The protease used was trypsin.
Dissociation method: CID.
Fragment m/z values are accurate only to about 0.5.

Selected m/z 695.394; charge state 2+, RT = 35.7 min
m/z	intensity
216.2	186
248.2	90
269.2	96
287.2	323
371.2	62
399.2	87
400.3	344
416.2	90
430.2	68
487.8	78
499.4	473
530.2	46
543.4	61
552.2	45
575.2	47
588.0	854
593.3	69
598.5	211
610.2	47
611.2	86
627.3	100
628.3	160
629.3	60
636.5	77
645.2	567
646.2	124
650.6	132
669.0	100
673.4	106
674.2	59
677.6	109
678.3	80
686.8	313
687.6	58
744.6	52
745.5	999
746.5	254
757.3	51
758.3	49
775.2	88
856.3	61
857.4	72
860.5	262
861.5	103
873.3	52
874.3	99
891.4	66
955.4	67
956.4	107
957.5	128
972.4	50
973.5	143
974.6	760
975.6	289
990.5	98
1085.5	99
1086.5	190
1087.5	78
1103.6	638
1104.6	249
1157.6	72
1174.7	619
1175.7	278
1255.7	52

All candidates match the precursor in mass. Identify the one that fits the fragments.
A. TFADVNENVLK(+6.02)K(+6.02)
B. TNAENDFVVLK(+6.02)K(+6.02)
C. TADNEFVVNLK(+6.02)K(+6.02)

Option B, TNAENDFVVLK(+6.02)K(+6.02). Matched b and y ions per candidate: 9 for A, 18 for B and 8 for C.

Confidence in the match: very high, 99%
Fragment annotation: {"b2": 216.2, "y2-18": 269.2, "y2": 287.2, "b4-17": 399.2, "y3": 400.3, "b4": 416.2, "y8^2": 487.8, "y4": 499.4, "b5": 530.2, "y10^2": 588.0, "y5": 598.5, "b6-17": 628.3, "b6-17 isotope": 629.3, "b6": 645.2, "b6 isotope": 646.2, "parent-18^2": 686.8, "y6": 745.5, "y6 isotope": 746.5, "b7-17": 775.2, "y7": 860.5, "y7 isotope": 861.5, "b8-18": 873.3, "b8-17": 874.3, "b8": 891.4, "y8-17": 957.5, "b9-18": 972.4, "b9-17": 973.5, "y8": 974.6, "y8 isotope": 975.6, "b9": 990.5, "b10-18 or y9-18": 1085.5, "b10-17": 1086.5, "b10-17 isotope": 1087.5, "y9": 1103.6, "y9 isotope": 1104.6, "y10-17": 1157.6, "y10": 1174.7, "y10 isotope": 1175.7}